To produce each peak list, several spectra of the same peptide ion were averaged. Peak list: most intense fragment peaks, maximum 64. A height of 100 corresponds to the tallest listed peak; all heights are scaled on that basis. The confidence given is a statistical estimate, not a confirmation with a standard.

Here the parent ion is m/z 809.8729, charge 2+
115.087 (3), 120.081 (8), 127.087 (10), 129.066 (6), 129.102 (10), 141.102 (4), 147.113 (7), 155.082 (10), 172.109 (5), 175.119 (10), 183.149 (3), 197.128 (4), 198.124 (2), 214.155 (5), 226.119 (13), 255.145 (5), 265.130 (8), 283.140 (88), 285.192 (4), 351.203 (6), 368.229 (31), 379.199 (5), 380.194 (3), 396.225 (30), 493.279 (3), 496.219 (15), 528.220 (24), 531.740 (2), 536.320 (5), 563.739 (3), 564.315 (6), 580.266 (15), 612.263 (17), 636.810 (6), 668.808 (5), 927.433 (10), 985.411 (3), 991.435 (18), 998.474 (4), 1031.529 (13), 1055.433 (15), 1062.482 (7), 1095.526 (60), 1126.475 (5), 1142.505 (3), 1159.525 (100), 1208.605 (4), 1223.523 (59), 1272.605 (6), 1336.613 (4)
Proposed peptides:
1. GPQLPAPNM[Oxidation]LM[Oxidation]M[Oxidation]DR	probable
Modified residues: oxidation on M9, oxidation on M11 and oxidation on M12
Cleavages seen: 6 of 13
Species: Escherichia coli
Labelled peaks: 127.09 -> a2 | 155.08 -> b2 | 175.12 -> y1 | 198.12 -> internal PQ-28 | 226.12 -> internal PQ | 255.15 -> a3 | 265.13 -> b3-18 | 283.14 -> b3 | 368.23 -> a4 | 379.20 -> b4-17 | 380.19 -> internal PAPN | 396.23 -> b4 | 493.28 -> b5 | 496.22 -> y8-64^2+ | 528.22 -> y8^2+ | 531.74 -> y9-64^2+ | 536.32 -> a6 | 563.74 -> y9^2+ | 564.32 -> b6 | 580.27 -> y10-64^2+ | 612.26 -> y10^2+ | 636.81 -> y11-64^2+ | 668.81 -> y11^2+ | 991.44 -> y8-64 | 1055.43 -> y8 | 1062.48 -> y9-64 | 1126.48 -> y9 | 1159.53 -> y10-64 | 1223.52 -> y10 | 1272.61 -> y11-64 | 1336.61 -> y11

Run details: Biological source: Escherichia coli. Fragmentation type: HCD.